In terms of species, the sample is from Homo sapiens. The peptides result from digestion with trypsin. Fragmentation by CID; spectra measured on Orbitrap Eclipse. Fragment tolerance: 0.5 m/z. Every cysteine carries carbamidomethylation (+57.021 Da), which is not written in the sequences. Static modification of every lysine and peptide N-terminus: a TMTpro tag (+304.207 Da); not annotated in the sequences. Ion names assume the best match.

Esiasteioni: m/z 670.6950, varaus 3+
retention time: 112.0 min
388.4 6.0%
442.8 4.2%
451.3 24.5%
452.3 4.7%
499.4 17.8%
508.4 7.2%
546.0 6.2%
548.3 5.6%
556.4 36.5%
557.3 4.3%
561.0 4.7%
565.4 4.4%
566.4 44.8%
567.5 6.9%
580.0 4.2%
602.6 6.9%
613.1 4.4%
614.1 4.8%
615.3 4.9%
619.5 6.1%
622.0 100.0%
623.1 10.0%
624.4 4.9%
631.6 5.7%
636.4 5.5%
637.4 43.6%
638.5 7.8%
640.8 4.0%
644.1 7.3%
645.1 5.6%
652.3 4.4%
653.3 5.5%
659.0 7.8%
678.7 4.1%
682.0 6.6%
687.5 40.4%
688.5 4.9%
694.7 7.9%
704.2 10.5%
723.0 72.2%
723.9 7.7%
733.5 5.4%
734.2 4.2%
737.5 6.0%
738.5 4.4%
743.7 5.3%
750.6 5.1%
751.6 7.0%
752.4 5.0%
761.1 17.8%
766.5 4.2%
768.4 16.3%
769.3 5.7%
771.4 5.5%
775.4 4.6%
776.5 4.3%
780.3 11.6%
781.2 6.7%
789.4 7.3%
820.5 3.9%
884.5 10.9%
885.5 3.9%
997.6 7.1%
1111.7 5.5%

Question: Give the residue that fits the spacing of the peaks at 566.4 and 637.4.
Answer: It works out to 71.0, which fits alanine (A) (residue mass 71.0).

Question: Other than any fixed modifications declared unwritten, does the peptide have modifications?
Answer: No reportable modification.

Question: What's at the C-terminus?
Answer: Lysine [K].

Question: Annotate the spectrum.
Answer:
622.0 → b8(2+)
723.0 → b10(2+)
566.4 → y2
637.4 → y3
687.5 → b9(2+)
556.4 → b7(2+)
451.3 → y1
499.4 → b6(2+)
768.4 → y4
780.3 → b11(2+)
884.5 → b5
997.6 → b6
567.5 → y2 iso1
737.5 → b4
769.3 → y4 iso1
1111.7 → b7
452.3 → y1 iso1
885.5 → b5 iso1

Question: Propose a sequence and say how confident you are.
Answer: VFDAFLNMMADK
Assignment confidence: 99%

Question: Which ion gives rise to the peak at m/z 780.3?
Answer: Ion b11(2+) is the peak at m/z 780.3: the first 11 residues (VFDAFLNMMAD), charge 2+.

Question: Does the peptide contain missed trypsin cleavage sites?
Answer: None present.

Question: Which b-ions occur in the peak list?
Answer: b4, b5, b6, b7, b8, b9, b10 and b11.